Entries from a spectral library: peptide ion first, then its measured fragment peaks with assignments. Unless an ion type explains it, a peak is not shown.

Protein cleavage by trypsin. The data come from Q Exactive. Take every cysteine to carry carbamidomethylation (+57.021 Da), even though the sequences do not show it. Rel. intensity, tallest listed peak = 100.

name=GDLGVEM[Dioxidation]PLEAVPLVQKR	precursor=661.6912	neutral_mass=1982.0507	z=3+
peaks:
175.118/13.95 = y1;
183.148/10.45 = int(PL-CO);
211.142/5.56 = int(PL);
286.138/6.97 = b3;
340.186/10.66 = int(PLE);
343.159/7.26 = b4;
370.740/16.24 = y6 2+;
411.222/6.43 = int(PLEA);
625.381/24.77 = y11 2+;
706.894/6.17 = y12 2+;
740.474/100.00 = y6;
771.421/10.02 = y13 2+;
839.536/2.88 = y7;
849.465/15.65 = y15 2+;
910.578/16.71 = y8;
1039.620/7.52 = y9;
1249.755/3.05 = y11
Chance of being right: 90%